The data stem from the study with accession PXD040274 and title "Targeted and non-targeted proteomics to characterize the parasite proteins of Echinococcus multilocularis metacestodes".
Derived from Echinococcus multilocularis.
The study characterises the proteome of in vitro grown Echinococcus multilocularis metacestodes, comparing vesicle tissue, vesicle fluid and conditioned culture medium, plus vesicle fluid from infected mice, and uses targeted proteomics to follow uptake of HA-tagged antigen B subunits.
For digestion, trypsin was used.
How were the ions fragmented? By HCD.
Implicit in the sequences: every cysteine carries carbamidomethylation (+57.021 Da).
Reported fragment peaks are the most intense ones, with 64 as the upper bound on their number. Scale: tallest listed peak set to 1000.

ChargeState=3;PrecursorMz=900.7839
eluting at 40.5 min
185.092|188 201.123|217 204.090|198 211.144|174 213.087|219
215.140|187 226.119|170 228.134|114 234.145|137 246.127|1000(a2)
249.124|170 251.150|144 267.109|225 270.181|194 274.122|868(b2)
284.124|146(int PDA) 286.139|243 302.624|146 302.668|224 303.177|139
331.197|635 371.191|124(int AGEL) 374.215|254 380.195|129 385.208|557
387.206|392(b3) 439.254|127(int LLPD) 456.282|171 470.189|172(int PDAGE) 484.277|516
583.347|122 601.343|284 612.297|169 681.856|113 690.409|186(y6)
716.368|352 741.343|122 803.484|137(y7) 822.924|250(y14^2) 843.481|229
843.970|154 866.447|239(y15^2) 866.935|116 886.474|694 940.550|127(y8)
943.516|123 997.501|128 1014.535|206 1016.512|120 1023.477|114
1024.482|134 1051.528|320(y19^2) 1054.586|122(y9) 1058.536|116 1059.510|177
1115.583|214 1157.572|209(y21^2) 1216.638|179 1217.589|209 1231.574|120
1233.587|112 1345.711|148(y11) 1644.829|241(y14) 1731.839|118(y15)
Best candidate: CLLPDAGELSPSDYQNHLTTSLLR
Certainty: 90%
Not ruled out: n/a
Elemental formula: C116H186N32O40S
Mass error: +2.7 ppm
Intensity explained: 34%
Cleavages seen: 10 of 23
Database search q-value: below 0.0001
Organism: Echinococcus multilocularis
Measured neutral mass: 2699.330 Da
Residues whose order the peaks leave open: C1-L2, P4-D5, A6-L9, P11-D13, Y14-Q15, T19-R24
Likely interfering peptide: VDLGVVPLGGTADECTTQGLDNLAQR [z=3] - 303.18 -> y2 | 374.22 -> y3 | 385.21 -> b4 | 484.28 -> b5 | 583.35 -> b6 | 601.34 -> y5 | 716.37 -> y6 | 886.47 -> y8 | 1014.54 -> y9 | 1115.58 -> y10